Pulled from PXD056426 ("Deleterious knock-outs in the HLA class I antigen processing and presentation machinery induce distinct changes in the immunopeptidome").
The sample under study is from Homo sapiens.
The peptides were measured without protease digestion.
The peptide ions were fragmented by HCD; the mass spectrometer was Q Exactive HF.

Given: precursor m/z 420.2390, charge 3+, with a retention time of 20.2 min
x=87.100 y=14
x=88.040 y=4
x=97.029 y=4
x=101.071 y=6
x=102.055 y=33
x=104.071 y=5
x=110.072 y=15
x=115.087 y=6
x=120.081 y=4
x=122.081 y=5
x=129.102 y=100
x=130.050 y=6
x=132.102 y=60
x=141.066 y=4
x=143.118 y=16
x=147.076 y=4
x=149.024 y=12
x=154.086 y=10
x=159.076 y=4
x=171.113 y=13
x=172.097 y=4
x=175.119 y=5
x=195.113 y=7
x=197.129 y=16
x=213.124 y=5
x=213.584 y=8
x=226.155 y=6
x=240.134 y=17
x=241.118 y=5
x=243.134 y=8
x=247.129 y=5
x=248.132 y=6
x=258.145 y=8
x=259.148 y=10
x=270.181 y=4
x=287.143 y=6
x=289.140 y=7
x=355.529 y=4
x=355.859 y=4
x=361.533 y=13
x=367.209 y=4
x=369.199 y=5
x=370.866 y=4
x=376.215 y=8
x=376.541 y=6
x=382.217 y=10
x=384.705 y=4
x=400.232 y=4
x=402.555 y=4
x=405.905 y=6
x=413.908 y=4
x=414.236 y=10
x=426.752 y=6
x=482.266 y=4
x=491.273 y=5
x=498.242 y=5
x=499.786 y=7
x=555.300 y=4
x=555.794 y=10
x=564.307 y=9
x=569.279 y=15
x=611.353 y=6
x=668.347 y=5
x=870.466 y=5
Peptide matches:
  KEKQLKNEEL: 0.90
PTMs: none | Molecular formula: C54H95N15O19 | Calculated mass: 1257.6929 Da | Backbone bonds with an ion: 3 of 9 | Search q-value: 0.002 | Protein: Probable helicase senataxin (SETX, Q7Z333) | Location: 865-874 | Measured neutral mass: 1257.695 Da | Residues the ladder does not order: K1-E2, K3-E8
Labelled peaks:
x=87.100 y=14 = unassigned
x=88.040 y=4 = unassigned
x=97.029 y=4 = unassigned
x=101.071 y=6 = imm. Q
x=102.055 y=33 = imm. E
x=104.071 y=5 = unassigned
x=110.072 y=15 = unassigned
x=115.087 y=6 = unassigned
x=120.081 y=4 = unassigned
x=122.081 y=5 = unassigned
x=129.102 y=100 = unassigned
x=130.050 y=6 = unassigned
x=132.102 y=60 = y1
x=141.066 y=4 = unassigned
x=143.118 y=16 = unassigned
x=147.076 y=4 = unassigned
x=149.024 y=12 = unassigned
x=154.086 y=10 = unassigned
x=159.076 y=4 = unassigned
x=171.113 y=13 = unassigned
x=172.097 y=4 = unassigned
x=175.119 y=5 = unassigned
x=195.113 y=7 = unassigned
x=197.129 y=16 = unassigned
x=213.124 y=5 = unassigned
x=213.584 y=8 = unassigned
x=226.155 y=6 = unassigned
x=240.134 y=17 = b2-H2O
x=241.118 y=5 = b2-NH3
x=243.134 y=8 = y2-H2O
x=247.129 y=5 = unassigned
x=248.132 y=6 = unassigned
x=258.145 y=8 = b2
x=259.148 y=10 = unassigned
x=270.181 y=4 = unassigned
x=287.143 y=6 = unassigned
x=289.140 y=7 = unassigned
x=355.529 y=4 = unassigned
x=355.859 y=4 = unassigned
x=361.533 y=13 = unassigned
x=367.209 y=4 = unassigned
x=369.199 y=5 = unassigned
x=370.866 y=4 = unassigned
x=376.215 y=8 = unassigned
x=376.541 y=6 = unassigned
x=382.217 y=10 = unassigned
x=384.705 y=4 = unassigned
x=400.232 y=4 = unassigned
x=402.555 y=4 = unassigned
x=405.905 y=6 = unassigned
x=413.908 y=4 = unassigned
x=414.236 y=10 = parent-H2O³⁺
x=426.752 y=6 = b7-NH3²⁺
x=482.266 y=4 = unassigned
x=491.273 y=5 = b8-NH3²⁺
x=498.242 y=5 = unassigned
x=499.786 y=7 = b8²⁺
x=555.300 y=4 = b9-H2O²⁺
x=555.794 y=10 = b9-NH3²⁺
x=564.307 y=9 = b9²⁺
x=569.279 y=15 = unassigned
x=611.353 y=6 = unassigned
x=668.347 y=5 = unassigned
x=870.466 y=5 = unassigned